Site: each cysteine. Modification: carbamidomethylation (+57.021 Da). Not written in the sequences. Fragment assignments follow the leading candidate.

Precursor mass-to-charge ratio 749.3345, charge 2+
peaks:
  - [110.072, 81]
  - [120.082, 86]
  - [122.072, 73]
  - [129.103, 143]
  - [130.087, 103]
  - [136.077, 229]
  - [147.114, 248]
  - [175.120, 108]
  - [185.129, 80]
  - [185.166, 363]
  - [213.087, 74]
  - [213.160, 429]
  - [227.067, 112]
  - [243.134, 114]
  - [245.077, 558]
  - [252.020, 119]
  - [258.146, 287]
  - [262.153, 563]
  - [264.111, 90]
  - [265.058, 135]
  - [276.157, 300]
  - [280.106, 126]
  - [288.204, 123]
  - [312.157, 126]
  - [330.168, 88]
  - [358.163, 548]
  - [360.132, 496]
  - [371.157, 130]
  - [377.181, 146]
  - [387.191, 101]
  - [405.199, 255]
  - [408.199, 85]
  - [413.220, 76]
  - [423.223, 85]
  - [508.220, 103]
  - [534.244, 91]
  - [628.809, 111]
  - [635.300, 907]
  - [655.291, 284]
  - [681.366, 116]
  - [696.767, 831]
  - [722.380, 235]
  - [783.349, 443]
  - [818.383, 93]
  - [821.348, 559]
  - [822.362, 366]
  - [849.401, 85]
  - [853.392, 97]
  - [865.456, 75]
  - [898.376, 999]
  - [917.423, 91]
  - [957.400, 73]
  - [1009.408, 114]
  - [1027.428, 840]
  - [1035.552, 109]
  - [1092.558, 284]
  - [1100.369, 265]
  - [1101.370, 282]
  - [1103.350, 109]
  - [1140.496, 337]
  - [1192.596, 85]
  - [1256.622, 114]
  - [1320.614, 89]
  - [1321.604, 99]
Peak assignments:
175.120: y1 +R
262.153: y2 +S
377.181: y3 +D
508.220: y4 +M
655.291: y5 +F
783.349: y6 +Q
898.376: y7 +N[Deamidated]
1027.428: y8 +E
1140.496: y9 +L
245.077: b2 +ED
358.163: b3 +I
1009.408: y8-H2O
227.067: b2-H2O
330.168: a3
120.082: imm(F)
Assignment: EDILEN[Deamidated]QFMDSR
Estimated confidence: 98%
Molecular formula: C62H96N16O25S; Theoretical neutral mass: 1496.6453 Da; Precursor mass error: +6.1 ppm; Share of listed intensity explained: 36%; From protein: Glutathione S-transferase Mu 2 (GSTM2, P28161); Residues: 97-108; Protein's organism: Homo sapiens

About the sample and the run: This sample is of Homo sapiens origin. The protease used was trypsin. Ion dissociation was performed by HCD.